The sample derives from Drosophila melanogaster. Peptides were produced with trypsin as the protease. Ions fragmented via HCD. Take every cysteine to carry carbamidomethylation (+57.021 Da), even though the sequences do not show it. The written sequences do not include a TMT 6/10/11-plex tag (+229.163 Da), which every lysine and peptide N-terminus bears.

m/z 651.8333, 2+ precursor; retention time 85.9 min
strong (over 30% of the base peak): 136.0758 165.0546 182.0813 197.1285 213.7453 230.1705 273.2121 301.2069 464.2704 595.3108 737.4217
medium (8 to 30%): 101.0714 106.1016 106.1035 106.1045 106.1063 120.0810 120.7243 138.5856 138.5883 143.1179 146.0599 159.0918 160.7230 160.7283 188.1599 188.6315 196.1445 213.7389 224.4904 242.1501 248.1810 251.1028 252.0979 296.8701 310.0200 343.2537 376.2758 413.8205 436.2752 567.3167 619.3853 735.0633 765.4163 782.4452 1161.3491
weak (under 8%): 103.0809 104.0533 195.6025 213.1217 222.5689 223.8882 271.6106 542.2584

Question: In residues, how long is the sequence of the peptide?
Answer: 9 residues in total.

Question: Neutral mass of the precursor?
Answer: 1301.652 Da = 2 × (m/z − 1.00728).

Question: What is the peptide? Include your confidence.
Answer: AYMGLQIDY
Match probability: 95%

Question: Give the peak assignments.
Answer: [(101.07, "Imm-Q"), (104.05, "Imm-M"), (136.08, "Imm-Y"), (182.08, "y1+"), (230.17, "tag ion"), (242.15, "int. LQ"), (273.21, "a1+"), (301.21, "b1+"), (436.28, "a2+"), (464.27, "b2+"), (567.32, "a3+"), (595.31, "b3+"), (737.42, "a5+"), (765.42, "b5+")]